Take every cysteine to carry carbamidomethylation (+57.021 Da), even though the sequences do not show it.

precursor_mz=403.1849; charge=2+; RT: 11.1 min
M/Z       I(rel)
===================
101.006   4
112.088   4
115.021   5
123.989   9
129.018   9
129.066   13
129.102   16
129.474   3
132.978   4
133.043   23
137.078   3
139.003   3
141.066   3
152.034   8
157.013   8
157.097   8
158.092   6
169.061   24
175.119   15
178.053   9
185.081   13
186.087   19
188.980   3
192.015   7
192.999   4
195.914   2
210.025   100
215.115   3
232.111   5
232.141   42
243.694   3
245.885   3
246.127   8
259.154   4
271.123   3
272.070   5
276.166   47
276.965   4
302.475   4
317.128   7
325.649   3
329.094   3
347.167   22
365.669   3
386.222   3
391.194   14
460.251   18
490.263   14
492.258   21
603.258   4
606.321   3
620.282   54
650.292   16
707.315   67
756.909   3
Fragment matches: 620.282 y5, 232.141 y2, 169.061 b2-NH3, 133.043 Imm-C(cam), 347.167 y3, 186.087 b2, 460.251 y4, 175.119 y1, 158.092 a2, 603.258 y5-NH3, 112.088 Imm-R-NH3, 329.094 b3-NH3, 365.669 y6-H2O++, 215.115 y2-NH3
Best candidate: GQCLDGR (99%)
Modified residues: only the fixed ones | Monoisotopic mass: 804.3548 Da | Intensity explained: 34% | Bonds covered: 5 of 6 | From protein: Tenascin-X (TNXB, P22105) | Organism: Homo sapiens

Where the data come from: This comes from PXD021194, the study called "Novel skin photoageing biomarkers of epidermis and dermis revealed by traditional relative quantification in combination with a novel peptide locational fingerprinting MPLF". The sample was taken from Homo sapiens. Digestion: trypsin. MS used: Q Exactive.